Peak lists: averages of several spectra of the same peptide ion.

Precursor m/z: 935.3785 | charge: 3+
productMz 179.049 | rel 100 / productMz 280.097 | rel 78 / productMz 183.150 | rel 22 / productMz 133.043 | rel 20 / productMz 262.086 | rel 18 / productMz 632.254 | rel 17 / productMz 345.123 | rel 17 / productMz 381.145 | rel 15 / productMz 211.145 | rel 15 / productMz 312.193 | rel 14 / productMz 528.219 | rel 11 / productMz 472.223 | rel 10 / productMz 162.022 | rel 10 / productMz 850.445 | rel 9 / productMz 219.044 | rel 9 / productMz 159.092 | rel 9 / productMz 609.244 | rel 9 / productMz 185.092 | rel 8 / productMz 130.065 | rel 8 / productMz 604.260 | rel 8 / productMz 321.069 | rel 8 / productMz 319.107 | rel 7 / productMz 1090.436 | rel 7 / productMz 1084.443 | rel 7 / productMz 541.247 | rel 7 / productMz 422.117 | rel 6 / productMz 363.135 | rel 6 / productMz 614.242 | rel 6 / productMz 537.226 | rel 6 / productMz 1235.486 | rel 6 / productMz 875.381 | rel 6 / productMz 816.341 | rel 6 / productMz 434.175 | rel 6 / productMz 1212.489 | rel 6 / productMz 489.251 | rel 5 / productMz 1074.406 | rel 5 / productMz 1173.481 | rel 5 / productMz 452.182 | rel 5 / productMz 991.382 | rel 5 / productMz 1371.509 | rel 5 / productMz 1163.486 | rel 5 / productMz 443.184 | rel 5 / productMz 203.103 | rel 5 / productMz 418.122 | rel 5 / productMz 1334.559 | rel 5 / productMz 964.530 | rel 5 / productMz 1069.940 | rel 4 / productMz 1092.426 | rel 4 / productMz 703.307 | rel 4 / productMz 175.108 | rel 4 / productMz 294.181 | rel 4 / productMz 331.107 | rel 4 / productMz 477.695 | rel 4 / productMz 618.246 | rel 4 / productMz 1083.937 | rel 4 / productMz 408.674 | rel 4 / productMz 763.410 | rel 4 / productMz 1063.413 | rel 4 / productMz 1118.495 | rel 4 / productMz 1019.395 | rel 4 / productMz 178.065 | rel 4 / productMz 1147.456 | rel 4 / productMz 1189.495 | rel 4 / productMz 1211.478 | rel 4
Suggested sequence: PITC(cam)C(cam)PSSC(cam)TAVVC(cam)RPC(cam)C(cam)WATTC(cam) (prob. 0.99)
PTMs: carbamidomethylation on C4, carbamidomethylation on C5, carbamidomethylation on C9, carbamidomethylation on C14, carbamidomethylation on C17, carbamidomethylation on C18 and carbamidomethylation on C23
Matched intensity: 73%
Bond coverage: 15 of 22
Interpreted peaks:
mz,ion
179.049,y1
280.097,y2
183.150,a2
133.043,immonium C(cam)
262.086,y2-H2O
632.254,b5
345.123,int C(cam)PS
381.145,y3
211.145,b2
312.193,b3
472.223,b4
159.092,immonium W
185.092,int PS
604.260,a5
321.069,int C(cam)C(cam)
1084.443,b18^2+i
422.117,int TC(cam)C(cam)
363.135,y3-H2O
614.242,b5-H2O
1235.486,b11
875.381,b15^2
816.341,b7
434.175,y4-H2O
1212.489,b20^2
452.182,y4
1371.509,y10
203.103,int TT
418.122,int C(cam)C(cam)P
1334.559,b12
175.108,int TT-CO
294.181,b3-H2O
1083.937,b18^2
1211.478,y9

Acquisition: The sample analysed here came from Homo sapiens. Fragmentation method: HCD.